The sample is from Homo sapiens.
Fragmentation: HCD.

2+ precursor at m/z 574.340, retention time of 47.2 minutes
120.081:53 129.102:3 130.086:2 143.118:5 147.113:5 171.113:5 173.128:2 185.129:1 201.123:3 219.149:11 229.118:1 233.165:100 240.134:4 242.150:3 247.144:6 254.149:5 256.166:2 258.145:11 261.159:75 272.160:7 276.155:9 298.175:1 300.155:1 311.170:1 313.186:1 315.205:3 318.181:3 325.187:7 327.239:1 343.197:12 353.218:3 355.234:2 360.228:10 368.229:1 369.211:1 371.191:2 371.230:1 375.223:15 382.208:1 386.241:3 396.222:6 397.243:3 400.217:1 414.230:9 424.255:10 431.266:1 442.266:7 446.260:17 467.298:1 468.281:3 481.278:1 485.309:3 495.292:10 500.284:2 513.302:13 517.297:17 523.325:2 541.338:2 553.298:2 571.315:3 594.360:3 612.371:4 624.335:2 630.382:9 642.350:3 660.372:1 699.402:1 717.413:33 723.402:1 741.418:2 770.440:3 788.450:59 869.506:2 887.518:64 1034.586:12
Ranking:
1. IFVASLAAVEK, high, 99%
PTMs: none
Formula: C54H90N12O15
Calculated monoisotopic mass: 1146.6649 Da
Annotation: a(2) = 233.165; b(2) = 261.159; y(9) = 887.518; y(8) = 788.450; immonium F = 120.081; y(7) = 717.413; y(5) = 517.297; y(4) = 446.260; y(3) = 375.223; y(10) = 1034.586; ASLA internal = 343.197; FV-CO internal = 219.149; y(2)-H2O = 258.145; b(3) = 360.228; y(6) = 630.382; y(2) = 276.155; ASL internal = 272.160; FV internal = 247.144; VA internal = 171.113; ASL-H2O internal = 254.149; VA-CO internal = 143.118; y(1) = 147.113; y(6)-H2O = 612.371; FVA internal = 318.181; AAV internal = 242.150; SL internal = 201.123; y(8)-H2O = 770.440; y(1)-H2O = 129.102; LAA internal = 256.166; y(9)-H2O = 869.506; AAVE internal = 371.191; y(1)-NH3 = 130.086; SL-CO internal = 173.128; LAAV internal = 355.234; b(5)-H2O = 500.284; VE internal = 229.118; AVE internal = 300.155; LA internal = 185.129; VASL internal = 371.230; b(4) = 431.266; y(7)-H2O = 699.402